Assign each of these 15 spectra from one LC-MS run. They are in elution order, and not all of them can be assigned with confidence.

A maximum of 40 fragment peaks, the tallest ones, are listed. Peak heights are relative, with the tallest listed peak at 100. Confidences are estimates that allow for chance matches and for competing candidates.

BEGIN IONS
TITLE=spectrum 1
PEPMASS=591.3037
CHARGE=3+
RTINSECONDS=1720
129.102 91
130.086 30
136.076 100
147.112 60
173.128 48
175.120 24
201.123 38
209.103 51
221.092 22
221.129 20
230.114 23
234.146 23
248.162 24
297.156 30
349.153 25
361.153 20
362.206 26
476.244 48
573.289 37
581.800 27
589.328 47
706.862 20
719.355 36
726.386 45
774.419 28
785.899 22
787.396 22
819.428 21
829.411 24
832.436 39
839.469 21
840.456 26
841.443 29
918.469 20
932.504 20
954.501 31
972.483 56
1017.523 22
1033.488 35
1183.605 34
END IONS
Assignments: 147.112 -> y1; 362.206 -> y4; 476.244 -> y5; 589.328 -> y6; 726.386 -> y7; 839.469 -> y8; 954.501 -> y9; 1183.605 -> y11; 706.862 -> y13(2+); 785.899 -> y15(2+); 829.411 -> y16(2+); 201.123 -> b2; 129.102 -> y1-18; 130.086 -> y1-17; 230.114 -> y5-17(2+); 173.128 -> a2
First choice: LSGTTQTQDIHINTGGK via the M+1 peak (0.99)

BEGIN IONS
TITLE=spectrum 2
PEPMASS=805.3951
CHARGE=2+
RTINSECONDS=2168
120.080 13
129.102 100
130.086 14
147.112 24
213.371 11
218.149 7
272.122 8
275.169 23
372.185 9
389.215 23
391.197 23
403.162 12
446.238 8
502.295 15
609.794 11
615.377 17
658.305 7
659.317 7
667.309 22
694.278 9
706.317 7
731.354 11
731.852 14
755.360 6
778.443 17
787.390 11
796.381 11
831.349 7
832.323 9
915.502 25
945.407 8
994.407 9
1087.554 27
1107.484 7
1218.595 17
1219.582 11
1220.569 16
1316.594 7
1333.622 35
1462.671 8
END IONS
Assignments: 147.112 -> y1; 218.149 -> y2; 275.169 -> y3; 389.215 -> y4; 502.295 -> y5; 615.377 -> y6; 778.443 -> y7; 915.502 -> y8; 1087.554 -> y10; 1218.595 -> y11; 609.794 -> y11(2+); 1333.622 -> y12; 667.309 -> y12(2+); 731.354 -> y13(2+); 391.197 -> b3; 694.278 -> b6; 831.349 -> b7; 994.407 -> b8; 1107.484 -> b9; 1220.569 -> b10; 1462.671 -> b13; 731.852 -> b13(2+); 129.102 -> y1-18; 130.086 -> y1-17; 372.185 -> y4-17; 658.305 -> y12-18(2+); 1316.594 -> b11-18; 796.381 -> prec-17(2+); 120.080 -> immonium F
First choice: FKDMGDHYLLNGAK via the M+1 peak (0.99)

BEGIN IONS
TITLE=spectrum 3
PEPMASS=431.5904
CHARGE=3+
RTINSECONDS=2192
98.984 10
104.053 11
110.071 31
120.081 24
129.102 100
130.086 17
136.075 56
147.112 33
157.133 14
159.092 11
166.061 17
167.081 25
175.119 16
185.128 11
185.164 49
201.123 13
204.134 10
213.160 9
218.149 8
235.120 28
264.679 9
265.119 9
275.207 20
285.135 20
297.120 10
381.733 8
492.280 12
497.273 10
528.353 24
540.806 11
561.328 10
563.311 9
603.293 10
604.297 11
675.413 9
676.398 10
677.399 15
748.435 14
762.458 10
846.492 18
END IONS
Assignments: 147.112 -> y1; 218.149 -> y2; 561.328 -> y5; 846.492 -> y8; 492.280 -> y9(2+); 540.806 -> y10(2+); 213.160 -> b2; 129.102 -> y1-18; 130.086 -> y1-17; 201.123 -> y2-17; 185.164 -> a2; 110.071 -> immonium H
First choice: LVPHATLSIE[Methyl]AK (0.85)

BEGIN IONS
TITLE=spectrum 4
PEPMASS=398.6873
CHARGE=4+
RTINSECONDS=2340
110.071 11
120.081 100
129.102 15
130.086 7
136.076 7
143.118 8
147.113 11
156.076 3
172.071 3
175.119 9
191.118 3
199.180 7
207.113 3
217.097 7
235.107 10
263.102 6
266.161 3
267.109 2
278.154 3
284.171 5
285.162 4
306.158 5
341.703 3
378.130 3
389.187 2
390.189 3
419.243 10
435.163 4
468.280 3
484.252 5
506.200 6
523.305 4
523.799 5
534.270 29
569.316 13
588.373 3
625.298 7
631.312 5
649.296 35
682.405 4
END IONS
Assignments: 147.113 -> y1; 284.171 -> y2; 207.113 -> y3(2+); 484.252 -> y4; 631.312 -> y5; 129.102 -> y1-18; 130.086 -> y1-17; 266.161 -> y2-18; 110.071 -> immonium H; 120.081 -> immonium F
First choice: SPFHGFSAEFAEHK via the M+1 peak (0.80)

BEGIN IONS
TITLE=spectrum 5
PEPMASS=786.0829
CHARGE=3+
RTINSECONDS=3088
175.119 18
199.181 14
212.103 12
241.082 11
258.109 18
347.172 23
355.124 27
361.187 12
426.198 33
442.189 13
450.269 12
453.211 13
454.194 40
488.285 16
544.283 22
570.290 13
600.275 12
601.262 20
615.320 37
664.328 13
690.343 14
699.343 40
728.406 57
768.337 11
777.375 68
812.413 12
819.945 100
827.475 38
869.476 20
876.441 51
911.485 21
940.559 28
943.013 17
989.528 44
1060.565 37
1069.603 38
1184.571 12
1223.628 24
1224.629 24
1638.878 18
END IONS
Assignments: 175.119 -> y1; 544.283 -> y6; 615.320 -> y7; 728.406 -> y8; 827.475 -> y9; 940.559 -> y10; 1069.603 -> y11; 1638.878 -> y16; 819.945 -> y16(2+); 869.476 -> y17(2+); 943.013 -> y18(2+); 258.109 -> b2; 241.082 -> b2-17; 355.124 -> b3-17; 453.211 -> b4-18; 454.194 -> b4-17; 600.275 -> b5-18; 601.262 -> b5-17; 699.343 -> b6-18; 361.187 -> internal-NVF; 570.290 -> internal-PSEQK
First choice: QENVFVPSEQKELVLASGAGPR via the M+1 peak (0.99)

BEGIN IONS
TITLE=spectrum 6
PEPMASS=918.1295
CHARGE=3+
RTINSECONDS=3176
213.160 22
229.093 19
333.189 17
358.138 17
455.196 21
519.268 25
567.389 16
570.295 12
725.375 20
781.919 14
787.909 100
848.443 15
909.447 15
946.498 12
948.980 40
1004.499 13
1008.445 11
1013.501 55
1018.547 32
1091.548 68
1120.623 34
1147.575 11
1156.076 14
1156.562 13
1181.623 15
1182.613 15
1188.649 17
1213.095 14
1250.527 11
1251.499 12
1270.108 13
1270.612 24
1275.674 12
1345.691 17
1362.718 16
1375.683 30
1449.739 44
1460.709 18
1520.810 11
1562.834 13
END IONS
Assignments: 333.189 -> y3; 519.268 -> y4; 1018.547 -> y9; 1188.649 -> y11; 1275.674 -> y12; 1362.718 -> y13; 1449.739 -> y14; 725.375 -> y14(2+); 1562.834 -> y15; 781.919 -> y15(2+); 948.980 -> y18(2+); 1013.501 -> y19(2+); 1091.548 -> y21(2+); 1156.076 -> y22(2+); 1213.095 -> y23(2+); 1270.108 -> y24(2+); 213.160 -> b2; 570.295 -> b5; 1345.691 -> y13-17; 1004.499 -> y19-18(2+); 1147.575 -> y22-17(2+); 229.093 -> internal-NN; 358.138 -> internal-NNE; 1270.612 -> y24(2+) iso1
First choice: VLNNEGVEGNYISSSGLTGNKVWGTR via the M+1 peak (0.98)

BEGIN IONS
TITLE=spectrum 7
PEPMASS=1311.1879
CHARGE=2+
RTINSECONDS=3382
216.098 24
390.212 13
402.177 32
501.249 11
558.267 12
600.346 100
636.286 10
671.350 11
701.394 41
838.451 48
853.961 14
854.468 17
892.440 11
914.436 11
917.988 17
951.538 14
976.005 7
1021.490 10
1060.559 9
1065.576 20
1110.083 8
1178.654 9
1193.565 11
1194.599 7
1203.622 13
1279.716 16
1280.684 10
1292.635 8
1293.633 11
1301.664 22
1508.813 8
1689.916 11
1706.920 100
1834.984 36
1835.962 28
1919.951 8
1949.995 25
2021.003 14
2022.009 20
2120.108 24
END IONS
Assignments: 390.212 -> y3; 600.346 -> y5; 701.394 -> y6; 838.451 -> y7; 951.538 -> y8; 1065.576 -> y9; 1178.654 -> y10; 1279.716 -> y11; 1508.813 -> y13; 1706.920 -> y15; 853.961 -> y15(2+); 1834.984 -> y17; 917.988 -> y17(2+); 1949.995 -> y18; 2120.108 -> y20; 1060.559 -> y20(2+); 1110.083 -> y21(2+); 216.098 -> b2; 402.177 -> b3; 501.249 -> b4; 558.267 -> b5; 671.350 -> b6; 914.436 -> b9; 1919.951 -> b18; 2021.003 -> b19; 1301.664 -> prec-18(2+); 854.468 -> y15(2+) iso1; 2022.009 -> b19 iso1
First choice: SQWVGIDGAPTTQTLNIHTPISQR via the M+1 peak (0.99)

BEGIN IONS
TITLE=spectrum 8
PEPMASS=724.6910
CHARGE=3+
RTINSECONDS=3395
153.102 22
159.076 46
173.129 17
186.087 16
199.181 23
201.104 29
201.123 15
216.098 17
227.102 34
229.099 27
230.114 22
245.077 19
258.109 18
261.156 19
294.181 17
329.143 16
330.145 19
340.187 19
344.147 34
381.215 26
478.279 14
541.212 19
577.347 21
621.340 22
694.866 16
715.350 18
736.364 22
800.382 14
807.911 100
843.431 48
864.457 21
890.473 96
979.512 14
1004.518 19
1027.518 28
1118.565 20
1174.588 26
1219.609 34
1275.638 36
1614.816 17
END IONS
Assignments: 261.156 -> y3; 621.340 -> y6; 736.364 -> y7; 864.457 -> y8; 1027.518 -> y9; 1174.588 -> y10; 1275.638 -> y11; 694.866 -> y12(2+); 1614.816 -> y14; 807.911 -> y14(2+); 843.431 -> y15(2+); 159.076 -> b2; 230.114 -> b3; 329.143 -> internal-ANE[Methyl]; 340.187 -> internal-PEI
First choice: TGANE[Methyl]APEITFYKDVNFGGK (0.85)

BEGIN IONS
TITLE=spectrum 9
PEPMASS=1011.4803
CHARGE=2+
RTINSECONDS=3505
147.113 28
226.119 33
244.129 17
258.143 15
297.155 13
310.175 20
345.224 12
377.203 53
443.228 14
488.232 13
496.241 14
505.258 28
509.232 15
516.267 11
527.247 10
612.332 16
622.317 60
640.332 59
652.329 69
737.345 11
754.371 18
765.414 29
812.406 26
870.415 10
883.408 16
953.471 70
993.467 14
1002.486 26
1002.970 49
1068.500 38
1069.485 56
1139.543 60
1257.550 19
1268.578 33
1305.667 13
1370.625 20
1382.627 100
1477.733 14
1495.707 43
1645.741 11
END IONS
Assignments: 147.113 -> y1; 377.203 -> y3; 505.258 -> y4; 652.329 -> y5; 765.414 -> y6; 953.471 -> y8; 1068.500 -> y9; 1139.543 -> y10; 1268.578 -> y11; 1382.627 -> y12; 1495.707 -> y13; 812.406 -> y14(2+); 527.247 -> b5; 640.332 -> b6; 754.371 -> b7; 883.408 -> b8; 1069.485 -> b10; 1257.550 -> b12; 1370.625 -> b13; 1645.741 -> b15; 258.143 -> y2-18; 488.232 -> y4-17; 509.232 -> b5-18; 622.317 -> b6-18; 737.345 -> b7-17; 612.332 -> a6; 1002.486 -> prec-18(2+); 1002.970 -> prec-17(2+); 244.129 -> internal-DK
First choice: E[Dehydrated]TADKLNEADGMIFQTEK (0.30) / ETAD[Dehydrated]KLNEADGMIFQTEK (0.30) / ET[Dehydrated]ADKLNEADGMIFQTEK (0.30)
Same sequence; the site is what is uncertain.

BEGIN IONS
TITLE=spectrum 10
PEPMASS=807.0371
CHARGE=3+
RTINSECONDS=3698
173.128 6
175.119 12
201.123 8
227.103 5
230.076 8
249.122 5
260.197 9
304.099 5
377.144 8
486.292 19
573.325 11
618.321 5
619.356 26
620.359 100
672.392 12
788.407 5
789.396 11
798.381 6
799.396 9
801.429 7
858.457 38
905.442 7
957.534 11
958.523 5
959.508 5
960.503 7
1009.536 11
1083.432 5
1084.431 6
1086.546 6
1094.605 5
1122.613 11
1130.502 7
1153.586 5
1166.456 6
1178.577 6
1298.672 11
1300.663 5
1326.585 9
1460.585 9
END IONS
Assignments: 260.197 -> y2; 486.292 -> y4; 573.325 -> y5; 672.392 -> y6; 801.429 -> y7; 858.457 -> y8; 957.534 -> y9; 230.076 -> b2; 377.144 -> b3; 1083.432 -> b9; 1460.585 -> b12; 1166.456 -> b10-18; 1084.431 -> b9 iso1
First choice: NDFYGDHAYTFEVGEVSPEIK via the M+2 peak (0.99)

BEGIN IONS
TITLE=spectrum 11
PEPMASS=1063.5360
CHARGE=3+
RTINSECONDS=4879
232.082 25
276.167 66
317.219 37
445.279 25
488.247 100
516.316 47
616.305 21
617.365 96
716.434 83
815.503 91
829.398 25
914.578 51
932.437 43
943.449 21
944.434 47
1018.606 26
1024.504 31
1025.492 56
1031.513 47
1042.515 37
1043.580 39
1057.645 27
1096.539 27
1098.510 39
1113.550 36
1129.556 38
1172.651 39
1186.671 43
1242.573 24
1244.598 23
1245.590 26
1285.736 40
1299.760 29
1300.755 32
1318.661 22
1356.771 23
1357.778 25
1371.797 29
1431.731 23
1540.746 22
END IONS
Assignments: 317.219 -> y3; 445.279 -> y4; 516.316 -> y5; 617.365 -> y6; 716.434 -> y7; 815.503 -> y8; 914.578 -> y9; 1172.651 -> y11; 1285.736 -> y12; 1356.771 -> y13; 829.398 -> b9; 943.449 -> b10; 1042.515 -> b11; 1113.550 -> b12; 1024.504 -> b11-18; 1025.492 -> b11-17; 1096.539 -> b12-17; 1242.573 -> b13-18; 1357.778 -> y13 iso1
First choice: QTVGAGDTVNVAM[Oxidation]QEDAQALEEVVVTAQGIK via the M+1 peak (0.90)

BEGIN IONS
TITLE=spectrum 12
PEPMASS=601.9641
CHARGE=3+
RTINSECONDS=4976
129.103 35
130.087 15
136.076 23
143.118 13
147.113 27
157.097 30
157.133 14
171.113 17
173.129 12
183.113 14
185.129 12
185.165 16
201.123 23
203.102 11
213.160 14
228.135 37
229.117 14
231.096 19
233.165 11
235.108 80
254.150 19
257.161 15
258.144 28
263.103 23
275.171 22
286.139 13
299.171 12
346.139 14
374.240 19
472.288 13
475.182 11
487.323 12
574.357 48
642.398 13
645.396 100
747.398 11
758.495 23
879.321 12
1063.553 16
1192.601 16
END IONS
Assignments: 147.113 -> y1; 275.171 -> y2; 374.240 -> y3; 487.323 -> y4; 574.357 -> y5; 645.396 -> y6; 263.103 -> b2; 129.103 -> y1-18; 130.087 -> y1-17; 257.161 -> y2-18; 258.144 -> y2-17; 346.139 -> b3-18; 475.182 -> b4-18; 879.321 -> b8-18; 235.108 -> a2; 157.133 -> internal-IA-28; 173.129 -> internal-SL-28; 183.113 -> internal-SL-18; 185.129 -> internal-IA; 185.165 -> internal-LV-28; 201.123 -> internal-SL; 203.102 -> internal-TE-28; 213.160 -> internal-LV; 228.135 -> internal-VQ; 231.096 -> internal-TE
First choice: DFTEMGTDFIASLVQK via the M+2 peak (0.90)

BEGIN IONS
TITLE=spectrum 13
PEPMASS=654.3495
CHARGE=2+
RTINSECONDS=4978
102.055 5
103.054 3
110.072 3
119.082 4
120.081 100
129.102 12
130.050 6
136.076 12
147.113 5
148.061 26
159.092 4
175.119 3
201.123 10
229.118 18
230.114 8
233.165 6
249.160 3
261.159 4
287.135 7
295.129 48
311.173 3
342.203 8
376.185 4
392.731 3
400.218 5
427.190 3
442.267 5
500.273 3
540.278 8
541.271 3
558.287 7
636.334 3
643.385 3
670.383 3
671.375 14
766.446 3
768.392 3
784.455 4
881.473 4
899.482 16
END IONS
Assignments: 148.061 -> y1; 295.129 -> y2; 230.114 -> b2; 287.135 -> b3; 400.218 -> b4; 558.287 -> b6; 671.375 -> b7; 784.455 -> b8; 899.482 -> b9; 130.050 -> y1-18; 540.278 -> b6-18; 766.446 -> b8-18; 881.473 -> b9-18; 201.123 -> internal-LS; 229.118 -> internal-ID; 233.165 -> internal-LF-28; 261.159 -> internal-LF; 342.203 -> internal-LID; 376.185 -> internal-DLF; 102.055 -> immonium E; 120.081 -> immonium F
First choice: TQGLSALIDLFE via the M+1 peak (0.99)

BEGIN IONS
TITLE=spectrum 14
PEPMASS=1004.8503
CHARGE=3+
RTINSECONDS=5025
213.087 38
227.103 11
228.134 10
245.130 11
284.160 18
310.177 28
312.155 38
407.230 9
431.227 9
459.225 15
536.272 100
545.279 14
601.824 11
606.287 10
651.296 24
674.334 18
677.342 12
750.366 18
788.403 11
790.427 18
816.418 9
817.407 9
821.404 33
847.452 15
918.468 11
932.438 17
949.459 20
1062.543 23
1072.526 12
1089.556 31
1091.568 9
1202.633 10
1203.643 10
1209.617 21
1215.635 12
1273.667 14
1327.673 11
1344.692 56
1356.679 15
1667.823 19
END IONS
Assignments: 310.177 -> y2; 536.272 -> y4; 651.296 -> y5; 750.366 -> y6; 821.404 -> y7; 949.459 -> y8; 1062.543 -> y9; 1209.617 -> y10; 1356.679 -> y11; 1667.823 -> y14; 245.130 -> b2; 677.342 -> b5; 790.427 -> b6; 847.452 -> b7; 1089.556 -> b9; 1202.633 -> b10; 1273.667 -> b11; 1344.692 -> b12; 932.438 -> y8-17; 1072.526 -> b9-17; 1327.673 -> b12-17; 213.087 -> internal-PD; 227.103 -> internal-PE; 312.155 -> internal-PDV; 459.225 -> internal-PDVF; 606.287 -> internal-PDVFF; 1203.643 -> b10 iso1
First choice: FPFVWLGNQIAAPDVFFLQAVDPEYK via the M+1 peak (0.99)

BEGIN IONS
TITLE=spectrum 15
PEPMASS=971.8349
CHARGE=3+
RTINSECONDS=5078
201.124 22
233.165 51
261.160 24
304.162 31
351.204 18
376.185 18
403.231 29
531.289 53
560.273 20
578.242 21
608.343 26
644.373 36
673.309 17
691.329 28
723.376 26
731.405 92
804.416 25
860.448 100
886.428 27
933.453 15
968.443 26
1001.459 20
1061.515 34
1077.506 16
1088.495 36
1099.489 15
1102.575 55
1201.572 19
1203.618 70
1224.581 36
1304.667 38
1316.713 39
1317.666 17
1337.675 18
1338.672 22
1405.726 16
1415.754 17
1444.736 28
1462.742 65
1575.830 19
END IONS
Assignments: 304.162 -> y2; 403.231 -> y3; 531.289 -> y4; 644.373 -> y5; 731.405 -> y6; 860.448 -> y7; 1102.575 -> y9; 1203.618 -> y10; 1304.667 -> y11; 1405.726 -> y12; 1462.742 -> y13; 1575.830 -> y14; 261.160 -> b2; 376.185 -> b3; 578.242 -> b5; 691.329 -> b6; 804.416 -> b7; 933.453 -> b8; 1061.515 -> b9; 1224.581 -> b10; 1337.675 -> b11; 1444.736 -> y13-18; 1317.666 -> y23-18(2+); 233.165 -> a2; 201.124 -> internal-SL; 1338.672 -> b11 iso1
First choice: FLDSDLLEQYLLGTTTELESLQVER via the M+1 peak (0.99)

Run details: The sample analysed here came from Maribacter sp. MAR_2009_72. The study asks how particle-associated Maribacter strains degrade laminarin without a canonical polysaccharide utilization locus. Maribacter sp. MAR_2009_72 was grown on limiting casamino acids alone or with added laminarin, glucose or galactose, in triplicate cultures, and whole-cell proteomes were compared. Experimental condition: strain: MAR_2009_72 (DSM 29384); material: cells; medium: HaHa_100V with 0.3 g/L casamino acids; treatment: galactose; dose: 2 g/L; time: harvest at OD600 0.25. Enzyme: trypsin. Instrument: Q Exactive HF; fragmentation: HCD.